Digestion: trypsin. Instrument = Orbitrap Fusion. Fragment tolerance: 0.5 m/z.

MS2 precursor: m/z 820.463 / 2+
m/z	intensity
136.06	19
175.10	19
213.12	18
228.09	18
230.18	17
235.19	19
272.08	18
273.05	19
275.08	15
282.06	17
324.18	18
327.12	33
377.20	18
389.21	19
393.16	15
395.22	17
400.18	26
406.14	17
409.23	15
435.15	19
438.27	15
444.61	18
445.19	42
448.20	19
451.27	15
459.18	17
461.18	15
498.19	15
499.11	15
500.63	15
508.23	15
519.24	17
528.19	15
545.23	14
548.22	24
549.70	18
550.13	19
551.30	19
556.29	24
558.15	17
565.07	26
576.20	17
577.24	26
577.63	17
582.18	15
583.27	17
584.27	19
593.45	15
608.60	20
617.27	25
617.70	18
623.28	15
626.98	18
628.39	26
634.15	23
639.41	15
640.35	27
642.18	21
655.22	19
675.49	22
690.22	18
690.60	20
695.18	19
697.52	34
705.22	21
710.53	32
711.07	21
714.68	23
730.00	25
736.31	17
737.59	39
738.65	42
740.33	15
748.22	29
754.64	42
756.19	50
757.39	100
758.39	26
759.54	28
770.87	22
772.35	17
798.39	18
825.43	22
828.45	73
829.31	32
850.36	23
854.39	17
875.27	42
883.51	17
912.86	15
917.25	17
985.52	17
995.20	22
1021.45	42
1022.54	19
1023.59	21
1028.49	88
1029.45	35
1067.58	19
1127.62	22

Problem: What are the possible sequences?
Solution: LVNWVSIAPPSTSIR
Confidence: 0.99
Other contenders: none found

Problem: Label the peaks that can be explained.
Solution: 757.39 y7; 1028.49 y10; 828.45 y8; 1029.45 y10 iso1; 327.12 b3; 829.31 y8 iso1; 758.39 y7 iso1; 1127.62 y11; 175.10 y1; 584.27 a5; 213.12 b2; 883.51 b8

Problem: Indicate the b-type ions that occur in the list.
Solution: b2, b3 and b8.

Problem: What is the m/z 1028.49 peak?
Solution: The peak at m/z 1028.49 is the ion y10, which here means the last 10 residues (SIAPPSTSIR), charge 1+.